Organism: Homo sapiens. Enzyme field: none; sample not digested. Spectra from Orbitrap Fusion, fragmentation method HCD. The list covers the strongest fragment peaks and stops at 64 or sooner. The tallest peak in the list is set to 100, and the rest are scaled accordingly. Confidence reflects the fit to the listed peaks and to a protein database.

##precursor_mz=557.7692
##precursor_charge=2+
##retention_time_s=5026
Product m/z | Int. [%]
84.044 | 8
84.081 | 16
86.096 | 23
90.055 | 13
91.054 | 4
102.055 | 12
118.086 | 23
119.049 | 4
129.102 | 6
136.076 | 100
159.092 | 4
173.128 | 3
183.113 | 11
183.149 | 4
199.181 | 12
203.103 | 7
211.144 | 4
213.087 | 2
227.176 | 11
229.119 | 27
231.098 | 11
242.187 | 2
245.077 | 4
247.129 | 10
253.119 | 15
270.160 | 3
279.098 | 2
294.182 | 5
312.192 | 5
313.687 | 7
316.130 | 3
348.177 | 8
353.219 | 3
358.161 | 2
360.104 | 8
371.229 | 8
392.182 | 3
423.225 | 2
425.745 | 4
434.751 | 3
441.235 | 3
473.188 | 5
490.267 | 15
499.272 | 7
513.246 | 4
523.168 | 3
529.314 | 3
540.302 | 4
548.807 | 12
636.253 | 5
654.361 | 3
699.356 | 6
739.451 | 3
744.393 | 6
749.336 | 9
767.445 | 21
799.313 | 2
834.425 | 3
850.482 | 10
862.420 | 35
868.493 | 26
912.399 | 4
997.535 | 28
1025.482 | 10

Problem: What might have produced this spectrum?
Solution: LLIDEDYYA
Estimated probability: 99%

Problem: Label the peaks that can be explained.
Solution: 90.06 [y1], 253.12 [y2], 227.18 [b2], 699.36 [b6], 862.42 [b7], 1025.48 [b8], 199.18 [a2], 834.43 [a7], 358.16 [int IDE], 360.10 [int DED], 473.19 [int IDED], 523.17 [int DEDY], 84.04 [imm. E-H2O], 86.10 [imm. L/I], 102.06 [imm. E], 136.08 [imm. Y]

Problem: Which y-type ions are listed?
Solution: y1 and y2.

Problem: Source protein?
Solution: Splicing factor 3B subunit 1 (SF3B1, O75533), residues 581 to 589.